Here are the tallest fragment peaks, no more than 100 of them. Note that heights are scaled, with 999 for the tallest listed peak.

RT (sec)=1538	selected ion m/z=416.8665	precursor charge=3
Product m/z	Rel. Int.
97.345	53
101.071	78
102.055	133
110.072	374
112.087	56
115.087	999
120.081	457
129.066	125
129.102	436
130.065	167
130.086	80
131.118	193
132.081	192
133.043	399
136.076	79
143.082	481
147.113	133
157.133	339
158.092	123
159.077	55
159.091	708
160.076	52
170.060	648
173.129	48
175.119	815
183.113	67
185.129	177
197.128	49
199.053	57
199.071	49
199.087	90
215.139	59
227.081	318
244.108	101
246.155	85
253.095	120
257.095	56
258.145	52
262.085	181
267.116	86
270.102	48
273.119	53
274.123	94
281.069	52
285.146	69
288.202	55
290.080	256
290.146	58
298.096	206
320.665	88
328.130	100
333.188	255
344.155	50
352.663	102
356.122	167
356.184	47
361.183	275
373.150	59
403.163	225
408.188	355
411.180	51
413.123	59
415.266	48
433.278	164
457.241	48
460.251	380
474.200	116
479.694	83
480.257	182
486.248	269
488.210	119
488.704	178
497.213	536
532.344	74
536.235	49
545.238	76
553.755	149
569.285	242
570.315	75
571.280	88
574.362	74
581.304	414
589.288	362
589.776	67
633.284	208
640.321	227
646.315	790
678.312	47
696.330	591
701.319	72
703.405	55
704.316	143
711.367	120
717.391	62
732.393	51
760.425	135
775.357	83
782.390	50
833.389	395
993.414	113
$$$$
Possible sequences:
* AALC[Carbamidomethyl]HDTFSAR | very strong
Modified residues: carbamidomethylation on C4 | Elemental formula: C52H81N17O17S | Explained intensity: 39% | Bond coverage: 9 of 10 | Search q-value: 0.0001 | Measured neutral mass: 1247.578 Da
Ion assignments: 115.087 (a2+) | 175.119 (y1+) | 696.330 (y6+) | 497.213 (y8++) | 143.082 (b2+) | 120.081 (imm F) | 581.304 (y5+) | 133.043 (imm C(cam)) | 833.389 (y7+) | 110.072 (imm H) | 408.188 (y7-H2O++) | 333.188 (y3+) | 480.257 (y4+) | 488.704 (y8-NH3++) | 553.755 (y9++) | 158.092 (y1-NH3+) | 488.210 (y8-H2O++) | 993.414 (y8+) | 246.155 (y2+) | 545.238 (y9-NH3++) | 413.123 (internal C[Carbamidomethyl]HD) | 112.087 (imm R-NH3) | 411.180 (internal LC[Carbamidomethyl]H)

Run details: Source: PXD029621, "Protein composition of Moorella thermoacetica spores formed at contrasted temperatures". The sample was taken from Moorella thermoacetica ATCC 39073. Recorded for this sample: strain: ATCC 39073; material: spores; treatment: sporulation at 55 °C; medium: meat liver agar; extract: total spore protein extract. Proteolysis: trypsin. The instrument was Exactive Plus, and the fragmentation method was HCD.